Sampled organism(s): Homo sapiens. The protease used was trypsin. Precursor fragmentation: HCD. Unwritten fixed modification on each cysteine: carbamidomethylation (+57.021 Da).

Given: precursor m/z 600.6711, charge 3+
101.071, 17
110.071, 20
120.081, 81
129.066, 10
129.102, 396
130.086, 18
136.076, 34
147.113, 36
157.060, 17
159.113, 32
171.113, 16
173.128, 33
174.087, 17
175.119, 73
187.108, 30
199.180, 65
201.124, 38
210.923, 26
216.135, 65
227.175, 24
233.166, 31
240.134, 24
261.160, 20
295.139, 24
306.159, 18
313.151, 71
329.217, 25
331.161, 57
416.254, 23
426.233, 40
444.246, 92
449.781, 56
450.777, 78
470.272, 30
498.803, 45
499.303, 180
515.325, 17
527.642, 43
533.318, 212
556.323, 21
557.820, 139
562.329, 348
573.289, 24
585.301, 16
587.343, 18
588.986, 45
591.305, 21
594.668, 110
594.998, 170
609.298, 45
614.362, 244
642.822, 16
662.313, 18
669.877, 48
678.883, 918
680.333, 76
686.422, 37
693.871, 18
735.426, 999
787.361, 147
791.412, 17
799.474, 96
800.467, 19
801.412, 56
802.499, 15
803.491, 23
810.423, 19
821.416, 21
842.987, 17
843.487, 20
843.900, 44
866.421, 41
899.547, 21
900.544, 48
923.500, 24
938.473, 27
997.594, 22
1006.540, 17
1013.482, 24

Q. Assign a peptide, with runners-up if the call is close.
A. N[+0.9840]SKIEISELNRVIQR
Reliability: 99%

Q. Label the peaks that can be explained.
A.
ion	m/z
y(12)^2	735.43
y(11)^2	678.88
y(14)^3	562.33
y(10)^2	614.36
y(13)^3	533.32
precursor-NH3^3	595.00
y(9)^2	557.82
precursor-H2O^3	594.67
y(13)^2	799.47
b(4)	444.25
y(1)	175.12
b(3)-H2O	313.15
internal SK	216.14
b(3)	331.16
y(7)^2	449.78
y(11)-H2O^2	669.88
b(4)-H2O	426.23
internal IS	201.12
internal IS-CO	173.13
internal SKI	329.22
b(5)	573.29
a(4)	416.25
y(14)^2 13C	843.49
immonium Q	101.07
y(14)^2	842.99
y(4)	515.33